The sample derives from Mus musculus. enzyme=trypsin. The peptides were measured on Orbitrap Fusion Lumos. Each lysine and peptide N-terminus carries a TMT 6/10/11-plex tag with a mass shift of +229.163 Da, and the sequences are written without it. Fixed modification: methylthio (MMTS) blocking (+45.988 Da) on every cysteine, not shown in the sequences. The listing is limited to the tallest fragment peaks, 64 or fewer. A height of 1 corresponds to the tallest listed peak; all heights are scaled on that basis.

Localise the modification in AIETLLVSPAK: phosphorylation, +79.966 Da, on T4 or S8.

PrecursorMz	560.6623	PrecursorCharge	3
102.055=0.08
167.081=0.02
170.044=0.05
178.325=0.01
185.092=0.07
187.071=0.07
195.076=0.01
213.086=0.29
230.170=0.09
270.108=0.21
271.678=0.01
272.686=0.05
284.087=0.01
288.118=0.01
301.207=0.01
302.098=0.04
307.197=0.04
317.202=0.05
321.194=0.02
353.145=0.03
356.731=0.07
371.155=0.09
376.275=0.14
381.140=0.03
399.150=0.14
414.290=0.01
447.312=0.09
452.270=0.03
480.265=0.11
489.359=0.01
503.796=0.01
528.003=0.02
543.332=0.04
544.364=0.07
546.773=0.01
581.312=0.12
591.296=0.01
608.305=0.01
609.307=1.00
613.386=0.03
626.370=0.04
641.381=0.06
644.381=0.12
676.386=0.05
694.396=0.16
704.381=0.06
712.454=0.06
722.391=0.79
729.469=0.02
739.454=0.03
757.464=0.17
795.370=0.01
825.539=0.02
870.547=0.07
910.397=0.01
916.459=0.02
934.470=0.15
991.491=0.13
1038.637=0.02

The location is S8: AIETLLVS[+79.9663]PAK. The evidence from b4 at 644.381, b5 at 757.464 and b6 at 870.547 fits S8 and not T4.

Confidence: secure, 99%
Fragment ions: 757.464 (b5) | 376.275 (y1) | 644.381 (b4) | 230.170 (cleaved tag) | 447.312 (y2) | 102.055 (immonium E) | 870.547 (b6) | 544.364 (y3) | 356.731 (y5-H3PO4^2+) | 712.454 (y5-H3PO4) | 272.686 (y3^2+) | 307.197 (y4-H3PO4^2+) | 543.332 (b3) | 626.370 (b4-H2O) | 613.386 (y4-H3PO4) | 739.454 (b5-H2O) | 729.469 (a5) | 528.003 (parent-H3PO4^3+) | 1038.637 (b8-H3PO4) | 825.539 (y6-H3PO4) | 414.290 (b2) | 301.207 (b1)